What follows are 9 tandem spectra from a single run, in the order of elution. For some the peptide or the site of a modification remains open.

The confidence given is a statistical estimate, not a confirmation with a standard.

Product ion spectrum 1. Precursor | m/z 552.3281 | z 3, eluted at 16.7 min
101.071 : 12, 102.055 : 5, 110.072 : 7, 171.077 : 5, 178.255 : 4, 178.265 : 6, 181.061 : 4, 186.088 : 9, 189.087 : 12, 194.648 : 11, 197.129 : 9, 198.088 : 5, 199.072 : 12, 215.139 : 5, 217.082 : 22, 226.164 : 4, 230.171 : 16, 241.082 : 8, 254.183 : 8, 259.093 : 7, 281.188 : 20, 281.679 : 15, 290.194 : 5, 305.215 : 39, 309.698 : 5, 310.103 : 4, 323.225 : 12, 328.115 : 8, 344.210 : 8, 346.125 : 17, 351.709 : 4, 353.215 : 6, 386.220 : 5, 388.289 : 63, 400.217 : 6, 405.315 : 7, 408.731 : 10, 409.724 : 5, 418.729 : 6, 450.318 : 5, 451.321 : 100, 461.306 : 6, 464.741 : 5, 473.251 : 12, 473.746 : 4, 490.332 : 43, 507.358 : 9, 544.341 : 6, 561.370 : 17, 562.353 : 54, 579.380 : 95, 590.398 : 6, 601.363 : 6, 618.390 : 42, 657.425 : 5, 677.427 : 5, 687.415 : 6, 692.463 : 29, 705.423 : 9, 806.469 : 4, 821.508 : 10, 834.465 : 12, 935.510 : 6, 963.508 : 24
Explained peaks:
* 101.07 = Imm-Q
* 102.06 = Imm-E
* 186.09 = internal GQ
* 189.09 = internal SE-CO
* 199.07 = internal SE-H2O
* 217.08 = internal SE
* 226.16 = y1++
* 241.08 = internal EE-H2O
* 259.09 = internal EE
* 281.68 = y2-NH3++
* 290.19 = y2++
* 305.22 = intact tag
* 309.70 = b3++
* 328.12 = internal SEE-H2O
* 344.21 = b4-H2O++
* 346.13 = internal SEE
* 353.22 = b4++
* 405.32 = a1
* 408.73 = b5-H2O++
* 451.32 = y1
* 473.25 = b6-H2O++
* 473.75 = b6-NH3++
* 490.33 = b2
* 561.37 = y2-H2O
* 562.35 = y2-NH3
* 579.38 = y2
* 590.40 = a3
* 601.36 = b3-NH3
* 618.39 = b3
* 677.43 = a4
* 687.42 = b4-H2O
* 692.46 = y3
* 705.42 = b4
* 806.47 = a5
* 821.51 = y4
* 834.47 = b5
* 935.51 = a6
* 963.51 = b6
Best match: K[+304.2071]GQSEEIQK[+304.2071]
Conf.: probable, 90%
Molecular formula: C59[13C]14H125N15[15N]4O23
Theoretical neutral mass: 1653.9547 Da
Protein's organism: Mus musculus
Residues the ladder does not order: K1-G2

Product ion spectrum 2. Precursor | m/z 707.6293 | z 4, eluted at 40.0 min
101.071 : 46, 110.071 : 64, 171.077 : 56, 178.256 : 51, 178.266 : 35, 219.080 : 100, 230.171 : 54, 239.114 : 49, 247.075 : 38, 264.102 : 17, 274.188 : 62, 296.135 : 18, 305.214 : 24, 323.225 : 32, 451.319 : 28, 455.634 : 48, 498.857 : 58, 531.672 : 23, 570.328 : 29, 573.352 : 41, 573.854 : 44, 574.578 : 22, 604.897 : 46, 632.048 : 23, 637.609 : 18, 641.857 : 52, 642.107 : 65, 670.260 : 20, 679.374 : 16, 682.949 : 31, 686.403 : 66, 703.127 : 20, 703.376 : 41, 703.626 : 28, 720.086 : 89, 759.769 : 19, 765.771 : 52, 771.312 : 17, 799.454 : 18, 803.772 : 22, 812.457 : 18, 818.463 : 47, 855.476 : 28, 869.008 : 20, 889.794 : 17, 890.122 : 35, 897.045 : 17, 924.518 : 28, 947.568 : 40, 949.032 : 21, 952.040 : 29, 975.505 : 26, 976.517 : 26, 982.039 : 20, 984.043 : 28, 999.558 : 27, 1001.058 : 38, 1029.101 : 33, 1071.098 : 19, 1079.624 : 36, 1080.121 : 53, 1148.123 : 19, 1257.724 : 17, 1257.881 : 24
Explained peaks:
* 101.07 = Imm-Q
* 110.07 = Imm-H
* 219.08 = a2
* 239.11 = internal TH
* 247.08 = b2
* 296.14 = internal GTH
* 305.21 = intact tag
* 451.32 = y1
* 455.63 = y6+++
* 498.86 = y3++
* 531.67 = y8+++
* 604.90 = y5++
* 632.05 = y11+++
* 670.26 = b6
* 682.95 = y6++
* 686.40 = y12+++
* 703.13 = p-H2O++++
* 703.38 = p-NH3++++
* 703.63 = p-NH3++++ isotope
* 720.09 = y13+++
* 765.77 = y14+++
* 771.31 = b7
* 799.45 = y15+++
* 818.46 = y16+++
* 897.05 = y10++
* 947.57 = y11++
* 1029.10 = y12++
* 1079.62 = y13++
* 1080.12 = y13++ isotope
Best match: DMQGTHTYTAELDRPDIK[+304.2071]K[+304.2071]
Conf.: confident, 99%
Molecular formula: C110[13C]14H201N29[15N]4O39S
Theoretical neutral mass: 2826.4831 Da
Protein's organism: Mus musculus
Residues the ladder does not order: D1-M2, A10-E11, L12-D13, P15-D16, I17-K18

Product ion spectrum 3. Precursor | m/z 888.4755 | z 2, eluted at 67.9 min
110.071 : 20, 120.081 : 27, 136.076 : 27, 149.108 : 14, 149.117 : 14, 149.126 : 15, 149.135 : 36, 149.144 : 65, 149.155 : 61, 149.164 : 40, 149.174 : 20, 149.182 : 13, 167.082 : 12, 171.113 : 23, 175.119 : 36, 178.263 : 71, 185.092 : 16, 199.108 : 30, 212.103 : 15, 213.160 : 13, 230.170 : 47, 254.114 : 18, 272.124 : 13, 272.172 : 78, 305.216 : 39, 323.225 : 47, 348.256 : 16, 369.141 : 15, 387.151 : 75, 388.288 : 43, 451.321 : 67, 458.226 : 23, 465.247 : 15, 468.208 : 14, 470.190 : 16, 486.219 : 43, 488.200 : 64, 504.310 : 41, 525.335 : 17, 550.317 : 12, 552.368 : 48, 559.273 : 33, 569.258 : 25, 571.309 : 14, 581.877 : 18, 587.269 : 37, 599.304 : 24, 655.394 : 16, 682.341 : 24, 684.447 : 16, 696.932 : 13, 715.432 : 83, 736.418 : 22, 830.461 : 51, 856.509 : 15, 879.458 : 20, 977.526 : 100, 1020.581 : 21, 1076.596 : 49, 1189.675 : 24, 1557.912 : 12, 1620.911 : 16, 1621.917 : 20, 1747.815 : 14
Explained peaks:
* 120.08 = Imm-F
* 136.08 = Imm-Y
* 171.11 = a2
* 199.11 = b2
* 254.11 = internal PSS-H2O
* 272.12 = internal PSS
* 305.22 = intact tag
* 387.15 = internal PSSD
* 451.32 = y1
* 470.19 = b5-H2O
* 486.22 = internal PSSDV
* 488.20 = b5
* 552.37 = y2
* 559.27 = a6
* 569.26 = b6-H2O
* 587.27 = b6
* 599.30 = internal PSSDVL
* 682.34 = b7-H2O
* 715.43 = y3
* 830.46 = y4
* 977.53 = y5
* 1076.60 = y6
* 1189.68 = y7
Best match: TPSSDVLVFDYTK[+304.2071]
Conf.: confident, 99%
Molecular formula: C75[13C]7H127N15[15N]2O26
Theoretical neutral mass: 1774.9314 Da
Residues the ladder does not order: T1-P2, S3-D5

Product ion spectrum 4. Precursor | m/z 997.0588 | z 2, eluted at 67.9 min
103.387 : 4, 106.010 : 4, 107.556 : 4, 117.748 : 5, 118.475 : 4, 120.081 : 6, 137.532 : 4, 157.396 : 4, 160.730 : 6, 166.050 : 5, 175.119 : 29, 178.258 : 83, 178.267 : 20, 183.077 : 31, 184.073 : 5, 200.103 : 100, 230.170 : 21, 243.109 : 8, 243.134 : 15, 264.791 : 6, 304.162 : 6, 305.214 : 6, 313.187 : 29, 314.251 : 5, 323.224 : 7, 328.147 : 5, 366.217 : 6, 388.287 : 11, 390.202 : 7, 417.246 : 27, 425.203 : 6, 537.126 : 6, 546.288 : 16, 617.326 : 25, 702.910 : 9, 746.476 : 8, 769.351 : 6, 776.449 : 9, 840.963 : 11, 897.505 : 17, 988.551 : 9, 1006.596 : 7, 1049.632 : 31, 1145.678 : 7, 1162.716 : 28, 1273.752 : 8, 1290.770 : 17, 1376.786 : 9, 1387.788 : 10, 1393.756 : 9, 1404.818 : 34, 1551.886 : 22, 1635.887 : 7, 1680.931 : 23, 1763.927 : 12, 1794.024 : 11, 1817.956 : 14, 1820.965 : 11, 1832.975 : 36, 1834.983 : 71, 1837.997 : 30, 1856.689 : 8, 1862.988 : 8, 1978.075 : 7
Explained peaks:
* 120.08 = Imm-F
* 175.12 = y1
* 183.08 = b2-NH3
* 200.10 = b2
* 243.11 = internal NQ
* 243.13 = internal LE
* 304.16 = y2
* 305.21 = intact tag
* 313.19 = b3
* 390.20 = internal LEF
* 417.25 = y3
* 425.20 = b4-NH3
* 546.29 = y4
* 617.33 = y5
* 702.91 = y9++
* 746.48 = internal IK[+304.2071]AE
* 776.45 = y10++
* 840.96 = y11++
* 897.51 = y12++
* 988.55 = p-NH3++
* 1049.63 = y6
* 1145.68 = y7-NH3
* 1162.72 = y7
* 1273.75 = y8-NH3
* 1290.77 = y8
* 1376.79 = b9
* 1387.79 = y9-NH3
* 1404.82 = y9
* 1551.89 = y10
* 1680.93 = y11
* 1794.02 = y12
Best match: AQLEFNQIK[+304.2071]AEIER
Conf.: confident, 99%
Molecular formula: C82[13C]7H146N22[15N]2O27
Theoretical neutral mass: 1992.0965 Da
Residues the ladder does not order: A1-Q2

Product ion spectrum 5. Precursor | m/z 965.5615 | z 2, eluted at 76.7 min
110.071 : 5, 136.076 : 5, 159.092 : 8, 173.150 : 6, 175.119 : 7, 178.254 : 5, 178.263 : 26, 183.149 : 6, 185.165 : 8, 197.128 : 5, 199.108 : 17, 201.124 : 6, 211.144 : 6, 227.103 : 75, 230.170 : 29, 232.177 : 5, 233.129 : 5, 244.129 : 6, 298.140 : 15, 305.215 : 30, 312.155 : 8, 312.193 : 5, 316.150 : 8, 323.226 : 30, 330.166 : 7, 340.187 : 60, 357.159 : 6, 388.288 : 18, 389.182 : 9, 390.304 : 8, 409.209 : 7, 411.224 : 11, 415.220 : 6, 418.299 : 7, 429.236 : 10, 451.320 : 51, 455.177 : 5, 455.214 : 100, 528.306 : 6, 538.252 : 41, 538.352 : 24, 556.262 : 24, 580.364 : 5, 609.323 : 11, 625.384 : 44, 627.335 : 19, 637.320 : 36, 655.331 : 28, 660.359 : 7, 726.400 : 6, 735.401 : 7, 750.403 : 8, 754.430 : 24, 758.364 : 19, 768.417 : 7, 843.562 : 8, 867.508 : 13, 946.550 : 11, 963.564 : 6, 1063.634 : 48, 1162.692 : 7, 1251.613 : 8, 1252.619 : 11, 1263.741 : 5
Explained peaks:
* 185.17 = a2
* 298.14 = internal DTV-H2O
* 305.22 = intact tag
* 312.16 = internal LDT-H2O
* 316.15 = internal DTV
* 330.17 = internal LDT
* 340.19 = internal PEL
* 415.22 = internal DTVV
* 429.24 = internal LDTV
* 451.32 = y1
* 455.21 = internal PELD
* 538.35 = y2
* 556.26 = internal PELDT
* 625.38 = y3
* 655.33 = internal PELDTV
* 750.40 = b7-H2O
* 754.43 = y4
* 768.42 = b7
* 867.51 = y5
* 946.55 = y6-H2O
* 1063.63 = y7
* 1162.69 = y8
* 1263.74 = y9
Best match: LVPELDTVVPLESSK[+304.2071]
Conf.: confident, 99%
Molecular formula: C81[13C]7H149N17[15N]2O28
Theoretical neutral mass: 1929.0995 Da
Protein's organism: Mus musculus
Residues the ladder does not order: L1-D6, V9-P10

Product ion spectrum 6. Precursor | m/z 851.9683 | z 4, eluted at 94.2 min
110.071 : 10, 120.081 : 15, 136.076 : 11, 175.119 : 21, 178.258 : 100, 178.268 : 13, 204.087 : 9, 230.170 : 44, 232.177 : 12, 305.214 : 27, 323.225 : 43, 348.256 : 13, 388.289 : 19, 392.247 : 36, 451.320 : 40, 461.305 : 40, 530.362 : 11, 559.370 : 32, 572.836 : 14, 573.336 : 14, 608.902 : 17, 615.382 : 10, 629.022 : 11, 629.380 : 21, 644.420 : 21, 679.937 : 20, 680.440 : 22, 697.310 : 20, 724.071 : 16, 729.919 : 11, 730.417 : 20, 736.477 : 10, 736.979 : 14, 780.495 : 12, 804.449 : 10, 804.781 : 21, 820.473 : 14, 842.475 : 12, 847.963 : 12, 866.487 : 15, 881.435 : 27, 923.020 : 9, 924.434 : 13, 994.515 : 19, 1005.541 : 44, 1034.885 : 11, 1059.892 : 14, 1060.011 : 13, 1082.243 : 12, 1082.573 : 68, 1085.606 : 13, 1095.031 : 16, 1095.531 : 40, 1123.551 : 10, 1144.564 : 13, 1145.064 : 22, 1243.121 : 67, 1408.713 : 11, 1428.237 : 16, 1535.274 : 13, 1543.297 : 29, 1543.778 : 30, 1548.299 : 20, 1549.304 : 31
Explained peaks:
* 136.08 = Imm-Y
* 175.12 = y1
* 305.21 = intact tag
* 392.25 = b1
* 461.31 = b3++
* 559.37 = b5++
* 608.90 = b6++
* 644.42 = b7++
* 679.94 = b8++
* 680.44 = b8++ isotope
* 697.31 = y5
* 736.48 = b9++
* 736.98 = b9++ isotope
* 881.44 = y7
* 994.52 = y8
* 1095.03 = y21++
* 1095.53 = y21++ isotope
* 1144.56 = y22++
* 1145.06 = y22++ isotope
Best match: [+304.2071]-SPK[+304.2071]PVVAAISGSC[+57.0215]LGGGLELAIAC[+57.0215]QYR with a sodium ion in place of a proton (+21.982 Da); the site is not settled
Conf.: possible, 40%

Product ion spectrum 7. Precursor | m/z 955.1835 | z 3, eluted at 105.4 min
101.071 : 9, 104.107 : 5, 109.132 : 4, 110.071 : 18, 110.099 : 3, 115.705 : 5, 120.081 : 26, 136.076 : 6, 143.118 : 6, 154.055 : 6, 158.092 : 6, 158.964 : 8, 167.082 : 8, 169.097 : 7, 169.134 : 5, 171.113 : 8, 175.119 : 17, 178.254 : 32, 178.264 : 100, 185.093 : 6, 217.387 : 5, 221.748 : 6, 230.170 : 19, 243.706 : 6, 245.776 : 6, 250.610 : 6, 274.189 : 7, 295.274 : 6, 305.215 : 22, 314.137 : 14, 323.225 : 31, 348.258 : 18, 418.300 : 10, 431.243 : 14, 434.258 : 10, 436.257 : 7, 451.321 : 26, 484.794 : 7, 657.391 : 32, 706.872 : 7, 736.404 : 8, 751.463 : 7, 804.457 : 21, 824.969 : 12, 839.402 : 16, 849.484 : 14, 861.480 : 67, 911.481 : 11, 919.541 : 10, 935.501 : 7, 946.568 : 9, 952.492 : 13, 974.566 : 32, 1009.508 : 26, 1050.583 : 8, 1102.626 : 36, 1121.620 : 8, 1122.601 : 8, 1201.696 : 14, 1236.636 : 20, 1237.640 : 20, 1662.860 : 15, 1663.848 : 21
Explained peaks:
* 101.07 = Imm-Q
* 120.08 = Imm-F
* 136.08 = Imm-Y
* 158.09 = y1-NH3
* 175.12 = y1
* 305.22 = intact tag
* 314.14 = internal PSE
* 657.39 = b4
* 804.46 = b5
* 839.40 = y7
* 861.48 = b6
* 946.57 = a7
* 952.49 = y8
* 974.57 = b7
* 1009.51 = y9
* 1102.63 = b8
* 1122.60 = y10
* 1201.70 = b9
* 1236.64 = y12
* 1237.64 = y12 isotope
* 1662.86 = y16
Best match: [+304.2071]-E[-18.0106]LGAFGLQVPSELGGLGLSNTQYAR
Conf.: unlikely, 30%

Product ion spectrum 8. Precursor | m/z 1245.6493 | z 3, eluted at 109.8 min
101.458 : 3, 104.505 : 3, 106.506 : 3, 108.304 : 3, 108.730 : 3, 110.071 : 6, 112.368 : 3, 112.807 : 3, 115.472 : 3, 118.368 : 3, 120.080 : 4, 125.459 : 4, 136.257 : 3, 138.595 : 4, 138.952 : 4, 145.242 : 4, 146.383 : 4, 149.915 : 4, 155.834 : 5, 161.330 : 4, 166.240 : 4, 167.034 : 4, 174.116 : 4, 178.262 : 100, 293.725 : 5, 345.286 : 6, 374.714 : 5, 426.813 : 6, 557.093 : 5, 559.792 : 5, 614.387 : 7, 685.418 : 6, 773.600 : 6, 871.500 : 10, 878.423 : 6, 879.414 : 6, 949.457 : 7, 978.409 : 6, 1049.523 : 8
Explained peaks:
* 110.07 = Imm-H
* 120.08 = Imm-F
* 614.39 = y2
* 685.42 = y3
* 871.50 = y4
* 878.42 = b5
* 949.46 = b6
Best match: [+304.2071]-QDSNEAVGGFFSQIGQLYMVHHLWAYK[+304.2071] isolated at M+1
Conf.: possible, 60%

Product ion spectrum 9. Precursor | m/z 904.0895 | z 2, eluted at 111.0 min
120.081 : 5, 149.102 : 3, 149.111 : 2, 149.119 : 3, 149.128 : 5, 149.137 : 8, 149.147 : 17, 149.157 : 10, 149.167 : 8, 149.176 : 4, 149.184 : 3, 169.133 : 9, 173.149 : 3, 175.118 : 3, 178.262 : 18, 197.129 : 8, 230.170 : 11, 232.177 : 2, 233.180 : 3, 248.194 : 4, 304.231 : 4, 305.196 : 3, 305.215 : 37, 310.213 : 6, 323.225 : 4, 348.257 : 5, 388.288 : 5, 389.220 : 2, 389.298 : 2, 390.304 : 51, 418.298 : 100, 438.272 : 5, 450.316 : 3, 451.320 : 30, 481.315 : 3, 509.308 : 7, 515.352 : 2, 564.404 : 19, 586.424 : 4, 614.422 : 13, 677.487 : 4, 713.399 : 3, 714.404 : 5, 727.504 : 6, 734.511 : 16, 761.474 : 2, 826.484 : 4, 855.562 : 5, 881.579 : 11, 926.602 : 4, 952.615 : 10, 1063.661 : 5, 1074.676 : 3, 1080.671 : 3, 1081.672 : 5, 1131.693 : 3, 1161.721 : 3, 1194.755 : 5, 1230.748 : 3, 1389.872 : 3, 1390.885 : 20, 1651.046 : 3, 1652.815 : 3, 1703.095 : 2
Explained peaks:
* 120.08 = Imm-F
* 169.13 = internal PV-CO
* 197.13 = internal PV
* 305.22 = intact tag
* 310.21 = internal PVI
* 389.22 = internal AFGI
* 390.30 = a1
* 418.30 = b1
* 438.27 = internal PVIQ
* 451.32 = y1
* 509.31 = internal PVIQA
* 515.35 = b2
* 564.40 = y2
* 586.42 = a3
* 614.42 = b3
* 677.49 = y3
* 727.50 = b4
* 734.51 = y4
* 855.56 = b5
* 881.58 = y5
* 926.60 = b6
* 952.62 = y6
* 1080.67 = y7
* 1389.87 = y10
Best match: [+304.2071]-IPVIQAFGILK[+304.2071]
Conf.: confident, 99%
Molecular formula: C75[13C]14H149N15[15N]4O19
Theoretical neutral mass: 1806.1628 Da
Protein's organism: Mus musculus
Residues the ladder does not order: none

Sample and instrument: This sample is of Mus musculus origin. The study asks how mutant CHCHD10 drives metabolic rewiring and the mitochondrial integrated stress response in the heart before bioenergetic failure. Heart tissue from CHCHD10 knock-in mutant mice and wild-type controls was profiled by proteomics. Recorded for this sample: material: heart. enzyme=trypsin. The peptide ions were fragmented by HCD; the mass spectrometer was Orbitrap Fusion Lumos.